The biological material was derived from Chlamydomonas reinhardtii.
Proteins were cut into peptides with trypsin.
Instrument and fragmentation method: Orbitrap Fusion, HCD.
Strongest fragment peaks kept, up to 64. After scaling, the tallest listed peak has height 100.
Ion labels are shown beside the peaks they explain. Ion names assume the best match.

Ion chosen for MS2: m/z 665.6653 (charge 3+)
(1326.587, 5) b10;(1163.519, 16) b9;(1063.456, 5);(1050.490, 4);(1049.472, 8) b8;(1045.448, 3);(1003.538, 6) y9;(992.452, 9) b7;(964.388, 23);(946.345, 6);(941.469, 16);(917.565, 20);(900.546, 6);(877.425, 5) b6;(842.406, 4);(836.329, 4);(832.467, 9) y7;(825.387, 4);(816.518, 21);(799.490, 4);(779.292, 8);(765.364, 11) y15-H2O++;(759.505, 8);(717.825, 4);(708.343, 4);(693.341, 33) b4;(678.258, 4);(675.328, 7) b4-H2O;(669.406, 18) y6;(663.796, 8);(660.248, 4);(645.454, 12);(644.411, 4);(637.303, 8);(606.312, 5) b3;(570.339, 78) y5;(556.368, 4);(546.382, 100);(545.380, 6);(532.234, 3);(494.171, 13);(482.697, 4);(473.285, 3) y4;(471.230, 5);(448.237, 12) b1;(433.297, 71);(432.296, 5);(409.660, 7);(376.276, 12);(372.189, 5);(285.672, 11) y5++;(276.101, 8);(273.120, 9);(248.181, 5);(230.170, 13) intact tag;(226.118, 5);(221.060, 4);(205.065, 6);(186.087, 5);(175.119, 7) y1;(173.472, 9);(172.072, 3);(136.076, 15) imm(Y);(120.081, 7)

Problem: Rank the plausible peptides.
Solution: [+229.1629]-W[+31.9898]TGSPSDGNYVPQLGR
Reliability: strong

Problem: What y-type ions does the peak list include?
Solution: y1, y4, y5, y6, y7 and y9.

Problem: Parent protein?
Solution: Flagellar associated protein (CHLRE_02g077800v5, A0A2K3E0C1), residues 701 to 716.

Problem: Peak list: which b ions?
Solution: b1, b3, b4, b6, b7, b8, b9 and b10.

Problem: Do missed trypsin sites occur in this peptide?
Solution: The peptide contains none.